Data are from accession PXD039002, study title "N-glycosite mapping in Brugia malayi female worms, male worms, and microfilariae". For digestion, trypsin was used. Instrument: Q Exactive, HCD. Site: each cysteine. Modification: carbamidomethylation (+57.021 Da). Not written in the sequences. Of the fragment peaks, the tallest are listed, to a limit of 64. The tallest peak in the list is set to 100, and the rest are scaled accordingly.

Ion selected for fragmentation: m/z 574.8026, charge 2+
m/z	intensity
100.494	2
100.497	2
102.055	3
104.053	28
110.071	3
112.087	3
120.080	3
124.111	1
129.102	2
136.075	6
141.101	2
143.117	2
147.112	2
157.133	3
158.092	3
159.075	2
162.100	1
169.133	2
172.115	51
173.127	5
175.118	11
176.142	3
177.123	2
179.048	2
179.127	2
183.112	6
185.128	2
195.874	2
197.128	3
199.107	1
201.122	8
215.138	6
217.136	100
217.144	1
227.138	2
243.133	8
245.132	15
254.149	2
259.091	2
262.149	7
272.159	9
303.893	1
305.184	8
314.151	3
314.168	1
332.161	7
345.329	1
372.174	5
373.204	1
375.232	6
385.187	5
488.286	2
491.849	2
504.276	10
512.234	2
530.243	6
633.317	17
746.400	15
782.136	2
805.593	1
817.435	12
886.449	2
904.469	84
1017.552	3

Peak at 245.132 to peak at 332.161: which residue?
The step is 87.029; serine (S) has residue mass 87.032 and matches it.

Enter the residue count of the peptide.
Residue count: 10.

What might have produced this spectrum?
MISALEEISR [confident]

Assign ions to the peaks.
imm E 102.055; imm M 104.053; imm R-NH3 112.087; internal-AL-CO 157.133; y1-NH3 158.092; internal-SA 159.075; internal-IS-CO 173.127; y1 175.118; internal-IS-H2O 183.112; internal-AL 185.128; internal-IS 201.122; internal-LE-CO 215.138; a2 217.136; internal-LE 243.133; b2 245.132; internal-ISA-H2O 254.149; internal-EE 259.091; y2 262.149; internal-ISA 272.159; b3-H2O 314.151; internal-ALE 314.168; b3 332.161; internal-LEE 372.174; y3 375.232; b4-H2O 385.187; y4 504.276; y5 633.317; y6 746.400; y7 817.435; y8 904.469; y9 1017.552

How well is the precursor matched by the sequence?
Error -0.1 ppm vs. calculated m/z 574.8026.

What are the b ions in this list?
b2 and b3.

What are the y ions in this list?
y1, y2, y3, y4, y5, y6, y7, y8 and y9.

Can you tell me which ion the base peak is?
You are looking at a2 at m/z 217.136, which corresponds to the first 2 residues (MI), charge 1+, minus CO.